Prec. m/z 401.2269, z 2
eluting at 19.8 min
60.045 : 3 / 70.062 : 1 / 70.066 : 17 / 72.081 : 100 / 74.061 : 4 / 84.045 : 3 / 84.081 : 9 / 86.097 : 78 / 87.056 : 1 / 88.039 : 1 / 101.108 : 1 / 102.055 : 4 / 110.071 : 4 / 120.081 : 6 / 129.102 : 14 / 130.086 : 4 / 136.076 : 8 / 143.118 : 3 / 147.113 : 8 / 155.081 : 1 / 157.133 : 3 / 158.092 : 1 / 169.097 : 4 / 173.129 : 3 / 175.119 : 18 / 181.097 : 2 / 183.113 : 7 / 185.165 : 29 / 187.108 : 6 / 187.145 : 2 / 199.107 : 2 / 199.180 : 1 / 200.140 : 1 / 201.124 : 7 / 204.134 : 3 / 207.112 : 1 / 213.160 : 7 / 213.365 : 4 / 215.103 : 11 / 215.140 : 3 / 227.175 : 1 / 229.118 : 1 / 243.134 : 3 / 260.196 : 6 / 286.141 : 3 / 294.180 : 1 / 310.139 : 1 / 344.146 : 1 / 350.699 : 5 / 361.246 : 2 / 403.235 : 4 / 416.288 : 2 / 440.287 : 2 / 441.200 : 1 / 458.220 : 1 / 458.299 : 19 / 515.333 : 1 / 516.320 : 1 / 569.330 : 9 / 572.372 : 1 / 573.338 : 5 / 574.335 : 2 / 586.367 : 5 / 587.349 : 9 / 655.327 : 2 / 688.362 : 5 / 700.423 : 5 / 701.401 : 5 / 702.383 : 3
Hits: {"LDGIDLR": "75%"}
Measured neutral mass: 800.439 Da
Annotated peaks:
m/z 175.119: y1
m/z 403.235: y3
m/z 516.320: y4
m/z 573.338: y5
m/z 688.362: y6
m/z 229.118: b2
m/z 286.141: b3
m/z 158.092: y1-NH3
m/z 201.124: a2
m/z 86.097: immonium L/I
m/z 88.039: immonium D

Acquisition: Biological source: Homo sapiens. Conditions of this sample: material: dermis (de-epithelialized skin); extract: 0.5 M sodium chloride (loosely bound ECM fraction). Proteolysis was carried out with trypsin. Data were collected on Q Exactive.